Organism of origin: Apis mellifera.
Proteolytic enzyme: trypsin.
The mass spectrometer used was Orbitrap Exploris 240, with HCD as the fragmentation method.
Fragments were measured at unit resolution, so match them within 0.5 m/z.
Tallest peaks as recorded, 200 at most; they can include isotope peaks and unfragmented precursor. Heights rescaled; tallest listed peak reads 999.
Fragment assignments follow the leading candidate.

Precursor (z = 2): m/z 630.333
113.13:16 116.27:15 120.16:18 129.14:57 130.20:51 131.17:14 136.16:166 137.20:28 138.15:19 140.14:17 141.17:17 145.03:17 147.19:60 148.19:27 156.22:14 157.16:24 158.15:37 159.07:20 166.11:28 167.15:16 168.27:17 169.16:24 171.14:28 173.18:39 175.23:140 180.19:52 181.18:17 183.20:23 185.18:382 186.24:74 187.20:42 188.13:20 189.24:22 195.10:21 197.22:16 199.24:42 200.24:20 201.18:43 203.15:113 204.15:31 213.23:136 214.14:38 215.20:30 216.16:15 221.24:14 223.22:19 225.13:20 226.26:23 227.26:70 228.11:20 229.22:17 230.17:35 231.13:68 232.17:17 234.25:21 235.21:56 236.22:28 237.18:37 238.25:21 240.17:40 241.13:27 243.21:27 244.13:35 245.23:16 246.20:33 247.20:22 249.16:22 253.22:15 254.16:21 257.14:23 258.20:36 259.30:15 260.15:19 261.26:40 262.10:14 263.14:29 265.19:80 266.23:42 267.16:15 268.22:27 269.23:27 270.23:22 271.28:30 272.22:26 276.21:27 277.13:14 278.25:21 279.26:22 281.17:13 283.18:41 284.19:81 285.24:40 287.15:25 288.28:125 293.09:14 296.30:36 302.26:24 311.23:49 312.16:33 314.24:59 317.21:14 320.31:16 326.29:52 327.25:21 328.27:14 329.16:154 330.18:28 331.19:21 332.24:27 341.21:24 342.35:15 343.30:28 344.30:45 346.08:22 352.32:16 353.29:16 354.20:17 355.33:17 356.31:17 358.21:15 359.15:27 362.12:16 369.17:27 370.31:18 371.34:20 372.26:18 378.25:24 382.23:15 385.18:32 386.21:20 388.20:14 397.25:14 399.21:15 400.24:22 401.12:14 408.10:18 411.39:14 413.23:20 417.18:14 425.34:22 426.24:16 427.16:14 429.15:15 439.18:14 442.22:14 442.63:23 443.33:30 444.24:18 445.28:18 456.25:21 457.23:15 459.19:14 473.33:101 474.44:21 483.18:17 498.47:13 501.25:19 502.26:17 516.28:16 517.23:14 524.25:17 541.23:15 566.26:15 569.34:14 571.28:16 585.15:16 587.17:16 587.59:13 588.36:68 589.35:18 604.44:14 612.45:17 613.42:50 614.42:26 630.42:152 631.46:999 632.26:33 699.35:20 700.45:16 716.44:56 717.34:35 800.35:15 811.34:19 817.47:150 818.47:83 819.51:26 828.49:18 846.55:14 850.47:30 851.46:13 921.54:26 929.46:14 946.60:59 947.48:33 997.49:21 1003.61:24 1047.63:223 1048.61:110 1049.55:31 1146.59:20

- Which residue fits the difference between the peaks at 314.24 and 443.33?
  Between the peaks lies a gap of 129.09, matching glutamate (E), for which the residue mass is 129.04.

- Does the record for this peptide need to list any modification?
  Nope.

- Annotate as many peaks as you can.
  175.23 y1 +R, 246.20 y2 +A, 473.33 y4 +NL, 588.36 y5 +D, 716.44 y6 +Q, 817.47 y7 +T, 946.60 y8 +E, 1047.63 y9 +T, 1146.59 y10 +V, 213.23 b2 +LV, 314.24 b3 +T, 443.33 b4 +E, 158.15 y1-NH3, 296.30 b3-H2O, 425.34 b4-H2O, 997.49 b9-NH3, 185.18 a2, 474.44 y4 M+1, 589.35 y5 M+1, 818.47 y7 M+1, 947.48 y8 M+1, 1048.61 y9 M+1

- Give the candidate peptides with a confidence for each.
  LVTETQDNLAR, probability 99%

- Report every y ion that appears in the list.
  y1, y2, y4, y5, y6, y7, y8, y9 and y10.

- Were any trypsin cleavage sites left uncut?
  The peptide contains none.

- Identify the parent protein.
  Trithorax group protein osa isoform X1 (412046, A0A7M7GWN3), residues 1784 to 1794 (shared; other genes: 1).